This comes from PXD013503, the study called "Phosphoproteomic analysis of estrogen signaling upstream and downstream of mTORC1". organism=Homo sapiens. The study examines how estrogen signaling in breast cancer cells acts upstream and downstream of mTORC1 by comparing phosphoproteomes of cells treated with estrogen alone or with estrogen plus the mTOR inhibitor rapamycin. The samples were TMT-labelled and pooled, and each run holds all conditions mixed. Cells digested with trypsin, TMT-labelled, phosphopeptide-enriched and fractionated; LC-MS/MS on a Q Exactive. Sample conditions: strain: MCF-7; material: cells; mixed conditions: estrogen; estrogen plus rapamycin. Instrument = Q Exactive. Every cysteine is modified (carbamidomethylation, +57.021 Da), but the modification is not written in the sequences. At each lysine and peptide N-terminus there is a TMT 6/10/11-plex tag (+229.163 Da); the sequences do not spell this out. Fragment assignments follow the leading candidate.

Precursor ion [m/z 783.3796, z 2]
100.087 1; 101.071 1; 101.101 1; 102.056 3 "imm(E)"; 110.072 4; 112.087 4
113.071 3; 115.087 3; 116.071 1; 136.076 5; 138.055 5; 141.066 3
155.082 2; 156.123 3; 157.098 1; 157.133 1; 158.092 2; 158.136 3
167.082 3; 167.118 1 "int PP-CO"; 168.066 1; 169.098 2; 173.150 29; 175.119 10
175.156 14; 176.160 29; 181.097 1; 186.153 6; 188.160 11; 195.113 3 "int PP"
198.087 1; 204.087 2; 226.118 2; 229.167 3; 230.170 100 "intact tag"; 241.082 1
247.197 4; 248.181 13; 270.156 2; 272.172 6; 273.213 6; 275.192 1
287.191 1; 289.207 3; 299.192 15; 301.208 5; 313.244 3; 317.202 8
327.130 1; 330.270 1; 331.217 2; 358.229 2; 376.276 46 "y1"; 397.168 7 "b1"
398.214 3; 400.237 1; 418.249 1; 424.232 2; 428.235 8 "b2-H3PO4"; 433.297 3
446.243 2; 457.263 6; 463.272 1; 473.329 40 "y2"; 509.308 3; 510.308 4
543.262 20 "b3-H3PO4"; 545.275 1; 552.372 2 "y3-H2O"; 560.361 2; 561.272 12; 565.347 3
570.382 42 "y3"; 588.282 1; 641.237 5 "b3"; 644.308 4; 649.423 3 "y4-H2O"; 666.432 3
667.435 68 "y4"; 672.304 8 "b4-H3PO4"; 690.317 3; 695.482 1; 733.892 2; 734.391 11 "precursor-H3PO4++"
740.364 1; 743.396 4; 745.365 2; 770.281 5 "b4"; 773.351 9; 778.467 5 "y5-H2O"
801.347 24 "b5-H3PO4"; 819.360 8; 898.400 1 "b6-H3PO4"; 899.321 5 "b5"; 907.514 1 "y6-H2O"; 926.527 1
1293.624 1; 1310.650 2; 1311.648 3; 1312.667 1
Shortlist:
* S[Phospho]EDEEPPPK: 99%
Mods: phosphorylation on S1
Formula: C59[13C]8H107N12[15N]2O26P
Theoretical neutral mass: 1564.7428 Da
Intensity explained: 56%
Protein: Heterochromatin protein 1-binding protein 3 (HP1BP3, Q5SSJ5)
Residues: 446-454
Protein's organism: Homo sapiens
Neutral mass: 1564.745 Da
Stretches of unproven order: E2-D3